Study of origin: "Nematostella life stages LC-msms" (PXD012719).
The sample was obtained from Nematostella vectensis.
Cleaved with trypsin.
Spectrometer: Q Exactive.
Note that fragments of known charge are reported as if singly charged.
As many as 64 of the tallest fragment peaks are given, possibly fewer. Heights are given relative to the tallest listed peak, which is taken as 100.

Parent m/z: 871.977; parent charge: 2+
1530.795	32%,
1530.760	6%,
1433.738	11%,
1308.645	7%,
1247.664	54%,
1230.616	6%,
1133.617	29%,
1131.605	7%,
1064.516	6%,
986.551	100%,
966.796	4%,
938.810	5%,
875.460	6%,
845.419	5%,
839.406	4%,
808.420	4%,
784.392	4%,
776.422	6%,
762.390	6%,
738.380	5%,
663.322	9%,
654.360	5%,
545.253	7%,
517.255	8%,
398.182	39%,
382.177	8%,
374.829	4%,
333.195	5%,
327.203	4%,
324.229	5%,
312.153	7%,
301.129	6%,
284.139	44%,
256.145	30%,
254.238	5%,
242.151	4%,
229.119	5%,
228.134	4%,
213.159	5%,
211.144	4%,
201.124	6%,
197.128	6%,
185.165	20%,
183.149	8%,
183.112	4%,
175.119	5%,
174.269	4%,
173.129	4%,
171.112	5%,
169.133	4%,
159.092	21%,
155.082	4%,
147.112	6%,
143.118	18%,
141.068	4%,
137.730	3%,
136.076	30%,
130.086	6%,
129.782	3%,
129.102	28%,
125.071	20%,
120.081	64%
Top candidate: VIPWNFPLLMQAWK (99%)
Mods: none | Calculated monoisotopic mass: 1741.9378 Da | Backbone bonds with an ion: 9 of 13 | Protein match: Aldehyde dehydrogenase domain-containing protein (NEMVEDRAFT_v1g179476, A7RLS5) | Location: 188-201 | Protein's organism: Nematostella vectensis | Neutral mass: 1741.939 Da | Order not shown by the fragments: V1-I2, P7-L8, M10-A12
Annotated peaks:
  147.112 y1
  333.195 y2
  663.322 y5
  776.422 y6
  986.551 y8
  1133.617 y9
  1247.664 y10
  1433.738 y11
  1530.795 y12
  213.159 b2
  129.102 y1-H2O
  130.086 y1-NH3
  185.165 a2
  183.149 internal-IP-CO
  211.144 internal-IP
  256.145 internal-PW-CO
  284.139 internal-PW
  301.129 internal-WN
  324.229 internal-PLL
  398.182 internal-PWN
  545.253 internal-PWNF
  654.360 internal-PLLMQA
  120.081 imm F
  159.092 imm W